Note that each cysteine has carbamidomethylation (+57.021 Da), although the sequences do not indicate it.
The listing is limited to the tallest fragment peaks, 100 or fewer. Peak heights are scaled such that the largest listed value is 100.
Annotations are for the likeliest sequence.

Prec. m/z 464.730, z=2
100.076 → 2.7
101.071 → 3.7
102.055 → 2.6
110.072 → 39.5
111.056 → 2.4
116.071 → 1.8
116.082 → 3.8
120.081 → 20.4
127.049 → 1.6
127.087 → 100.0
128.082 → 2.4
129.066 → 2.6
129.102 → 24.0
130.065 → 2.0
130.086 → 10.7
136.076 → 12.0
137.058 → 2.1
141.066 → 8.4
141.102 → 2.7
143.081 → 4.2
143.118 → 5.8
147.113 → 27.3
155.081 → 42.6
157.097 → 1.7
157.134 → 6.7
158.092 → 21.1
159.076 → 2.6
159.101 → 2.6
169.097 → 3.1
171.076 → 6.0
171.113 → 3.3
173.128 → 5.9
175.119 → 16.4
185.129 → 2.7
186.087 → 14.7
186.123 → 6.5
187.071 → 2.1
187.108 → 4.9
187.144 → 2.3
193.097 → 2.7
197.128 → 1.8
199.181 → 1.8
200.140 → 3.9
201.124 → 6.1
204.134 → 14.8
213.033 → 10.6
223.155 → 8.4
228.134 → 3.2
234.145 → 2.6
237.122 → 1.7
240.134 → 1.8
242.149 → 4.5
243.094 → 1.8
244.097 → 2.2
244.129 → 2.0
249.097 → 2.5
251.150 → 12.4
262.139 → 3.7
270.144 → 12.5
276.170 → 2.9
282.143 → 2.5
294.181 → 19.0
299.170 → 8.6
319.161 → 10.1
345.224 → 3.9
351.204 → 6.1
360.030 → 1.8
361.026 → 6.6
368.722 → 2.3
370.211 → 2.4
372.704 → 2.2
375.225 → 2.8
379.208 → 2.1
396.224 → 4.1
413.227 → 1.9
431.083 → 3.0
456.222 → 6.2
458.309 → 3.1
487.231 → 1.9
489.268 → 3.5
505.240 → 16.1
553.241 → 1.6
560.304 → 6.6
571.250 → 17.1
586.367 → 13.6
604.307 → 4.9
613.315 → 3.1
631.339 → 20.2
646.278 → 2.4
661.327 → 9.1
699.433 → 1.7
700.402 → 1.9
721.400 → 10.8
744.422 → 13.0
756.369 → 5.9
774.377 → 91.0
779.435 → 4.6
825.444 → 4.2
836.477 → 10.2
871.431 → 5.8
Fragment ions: 147.113 (y1), 204.134 (y2), 319.161 (y3), 505.240 (y4), 604.307 (y5), 661.327 (y6), 774.377 (y7), 871.431 (y8), 155.081 (b2), 129.102 (y1-H2O), 130.086 (y1-NH3), 186.123 (y2-H2O), 187.108 (y2-NH3), 487.231 (y4-H2O), 756.369 (y7-H2O), 127.087 (a2), 240.134 (a3), 143.081 (P(+15.99)G-CO internal), 157.097 (GV internal), 171.076 (P(+15.99)G internal), 270.144 (P(+15.99)GV internal), 456.222 (P(+15.99)GVW internal), 571.250 (P(+15.99)GVWD internal)
Best hit: GPP(+15.99)GVWDGK, 90%
PTMs: oxidation on P3
Molecular formula: C42H61N11O13
Calculated mass: 927.4450 Da
Matched intensity: 49%
Backbone bonds with an ion: 8 of 8
Organism: Danio rerio
Residues the ladder does not order: none

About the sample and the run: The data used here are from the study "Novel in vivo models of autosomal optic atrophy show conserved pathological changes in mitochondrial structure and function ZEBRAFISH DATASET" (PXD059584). The sample originates from Danio rerio. The protein sample was treated with trypsin for digestion. Acquired on Q Exactive. Note that fragments of known charge are reported as if singly charged.